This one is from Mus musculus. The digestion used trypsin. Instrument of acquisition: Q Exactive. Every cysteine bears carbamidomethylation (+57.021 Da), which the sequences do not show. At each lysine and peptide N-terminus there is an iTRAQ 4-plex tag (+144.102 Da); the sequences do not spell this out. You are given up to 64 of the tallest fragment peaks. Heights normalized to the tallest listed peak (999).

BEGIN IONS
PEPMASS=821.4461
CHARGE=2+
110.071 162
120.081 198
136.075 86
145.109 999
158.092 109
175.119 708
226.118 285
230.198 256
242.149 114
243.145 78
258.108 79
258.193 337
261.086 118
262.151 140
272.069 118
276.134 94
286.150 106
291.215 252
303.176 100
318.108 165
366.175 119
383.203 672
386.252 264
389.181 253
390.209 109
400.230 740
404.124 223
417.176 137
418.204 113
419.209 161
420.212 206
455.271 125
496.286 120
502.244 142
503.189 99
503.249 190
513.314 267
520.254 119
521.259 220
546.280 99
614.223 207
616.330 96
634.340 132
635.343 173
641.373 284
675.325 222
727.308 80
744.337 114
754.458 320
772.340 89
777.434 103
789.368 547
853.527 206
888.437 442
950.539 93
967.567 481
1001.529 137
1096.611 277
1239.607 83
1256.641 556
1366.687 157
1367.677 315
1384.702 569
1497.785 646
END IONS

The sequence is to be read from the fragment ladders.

The precursor sits at m/z 821.4461 with charge 2+, so the neutral mass is 1640.878 Da.

y ions in order from the C-terminus, measured from water plus a proton (19.018):
y1 175.119: +156.101 = R
y2 303.176: +128.057 = Q
y3 400.230: +97.054 = P
y4 513.314: +113.084 = L/I
y5 641.373: +128.059 = Q
y6 754.458: +113.085 = L/I
y7 853.527: +99.069 = V
y8 967.567: +114.040 = N
y9 1096.611: +129.044 = E
y10 1256.641: +160.030 = C(+57.02)
y11 1384.702: +128.061 = Q
Taking the last y ion from MH+ leaves 257.18 = L/I with the terminal +144.10

We read the b series from the N-terminus, starting from a proton (1.007):
b1 258.193: +257.186 = L/I with the terminal +144.10
b2 386.252: +128.059 = Q
b3 546.280: +160.028 = C(+57.02)
b4 675.325: +129.045 = E
b5 789.368: +114.043 = N
b6 888.437: +99.069 = V
b7 1001.529: +113.092 = L/I

The assignment is IQCENVIQLPQR, and calculation gives its mass as 1640.879 Da. Caveat: nothing in these steps tells L from I.

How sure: 99%
Explained peaks: 145.109 [tag ion], 158.092 [y_1-NH3+], 175.119 [y_1+], 226.118 [int. PQ], 230.198 [a_1+], 242.149 [int. IQ], 258.193 [b_1+], 286.150 [y_2-NH3+], 303.176 [y_2+], 383.203 [y_3-NH3+], 386.252 [b_2+], 400.230 [y_3+], 404.124 [int. CEN], 496.286 [y_4-NH3+], 503.189 [int. CENV], 513.314 [y_4+], 546.280 [b_3+], 641.373 [y_5+], 675.325 [b_4+], 754.458 [y_6+], 772.340 [b_5-NH3+], 789.368 [b_5+], 853.527 [y_7+], 888.437 [b_6+], 950.539 [y_8-NH3+], 967.567 [y_8+], 1001.529 [b_7+], 1096.611 [y_9+], 1239.607 [y_10-NH3+], 1256.641 [y_10+], 1366.687 [y_11-H2O+], 1367.677 [y_11-NH3+], 1384.702 [y_11+]